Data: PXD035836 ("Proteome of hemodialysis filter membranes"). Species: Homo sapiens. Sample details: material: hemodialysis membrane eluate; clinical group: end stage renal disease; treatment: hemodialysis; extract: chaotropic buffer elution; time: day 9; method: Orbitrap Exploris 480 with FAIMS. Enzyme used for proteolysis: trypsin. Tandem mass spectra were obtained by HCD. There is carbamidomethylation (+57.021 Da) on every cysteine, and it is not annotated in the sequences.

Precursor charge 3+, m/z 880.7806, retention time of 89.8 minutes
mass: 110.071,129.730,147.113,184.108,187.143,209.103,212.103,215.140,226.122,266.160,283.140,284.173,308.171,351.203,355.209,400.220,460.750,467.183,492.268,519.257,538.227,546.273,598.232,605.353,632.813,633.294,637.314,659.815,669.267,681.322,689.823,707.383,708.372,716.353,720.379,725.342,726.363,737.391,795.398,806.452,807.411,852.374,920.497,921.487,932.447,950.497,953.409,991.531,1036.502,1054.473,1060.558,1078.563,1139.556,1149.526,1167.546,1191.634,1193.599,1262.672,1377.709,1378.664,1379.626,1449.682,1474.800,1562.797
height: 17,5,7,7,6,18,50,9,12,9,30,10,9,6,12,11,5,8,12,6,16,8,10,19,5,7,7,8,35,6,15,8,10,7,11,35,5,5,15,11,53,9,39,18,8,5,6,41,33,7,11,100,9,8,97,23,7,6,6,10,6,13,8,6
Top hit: LTNAVAHVDDMPNALSALSDLHAHK
Assignment confidence: 0.99
Next best: nothing close
Elemental formula: C113H182N34O37S | Calculated mass: 2639.3126 Da | Mass error: +2.8 ppm | Bond coverage: 19 of 24 | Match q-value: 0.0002 | Taxon: Homo sapiens | Precursor neutral mass: 2639.320 Da | Residues the ladder does not order: L1-T2, N3-A4, V5-H7, P12-N13
Fragment annotation: imm(H) 110.071 | y1 147.113 | internal PN-CO 184.108 | a2 187.143 | internal AH 209.103 | internal PN 212.103 | b2 215.140 | y2-H2O 266.160 | internal PNA 283.140 | y2 284.173 | internal VAH 308.171 | y3 355.209 | b4 400.220 | y8++ 460.750 | y4 492.268 | y5 605.353 | b13++ 689.823 | b7 707.383 | y6 720.379 | b14++ 725.342 | y14++ 737.391 | b8 806.452 | y7 807.411 | y8 920.497 | b9 921.487 | y9 991.531 | b10 1036.502 | y10-H2O 1060.558 | y10 1078.563 | a11 1139.556 | b11-H2O 1149.526 | b11 1167.546 | y11 1191.634 | y12 1262.672 | b14 1449.682